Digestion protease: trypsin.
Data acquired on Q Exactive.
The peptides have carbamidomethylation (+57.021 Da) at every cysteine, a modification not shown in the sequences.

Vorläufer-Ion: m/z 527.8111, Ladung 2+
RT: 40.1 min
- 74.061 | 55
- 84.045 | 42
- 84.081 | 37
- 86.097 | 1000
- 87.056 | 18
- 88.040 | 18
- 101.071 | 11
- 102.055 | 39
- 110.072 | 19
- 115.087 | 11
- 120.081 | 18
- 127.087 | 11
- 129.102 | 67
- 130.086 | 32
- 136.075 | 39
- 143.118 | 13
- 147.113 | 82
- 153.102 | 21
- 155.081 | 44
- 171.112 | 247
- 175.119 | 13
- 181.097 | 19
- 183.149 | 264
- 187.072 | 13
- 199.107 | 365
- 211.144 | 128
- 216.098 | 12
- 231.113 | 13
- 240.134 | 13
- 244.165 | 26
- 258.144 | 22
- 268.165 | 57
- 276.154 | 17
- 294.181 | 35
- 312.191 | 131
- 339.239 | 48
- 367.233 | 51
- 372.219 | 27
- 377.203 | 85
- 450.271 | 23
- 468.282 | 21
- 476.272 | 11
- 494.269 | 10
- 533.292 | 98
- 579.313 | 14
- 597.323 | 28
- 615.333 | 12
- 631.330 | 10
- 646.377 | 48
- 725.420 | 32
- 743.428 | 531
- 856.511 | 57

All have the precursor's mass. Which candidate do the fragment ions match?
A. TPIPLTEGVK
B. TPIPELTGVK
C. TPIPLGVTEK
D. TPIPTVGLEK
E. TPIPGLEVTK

Option C, TPIPLGVTEK. Matched ions (b and y): 8 for A, 7 for B, 11 for C, 8 for D and 8 for E.

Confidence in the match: 99%
What each peak is:
ion	m/z
a1	74.061
imm. E-H2O	84.045
imm. K-NH3	84.081
imm. L/I	86.097
imm. E	102.055
y1-H2O	129.102
y1-NH3	130.086
y1	147.113
a2	171.112
b2-H2O	181.097
int(PI-CO)	183.149
b2	199.107
int(PI)	211.144
y2-H2O	258.144
int(PLG)	268.165
y2	276.154
b3-H2O	294.181
b3	312.191
int(PLGV)	367.233
y7++	372.219
y3	377.203
y9-H2O++	468.282
y4	476.272
y5	533.292
int(PLGVTE)	597.323
y6	646.377
y7-H2O	725.420
y7	743.428
y8	856.511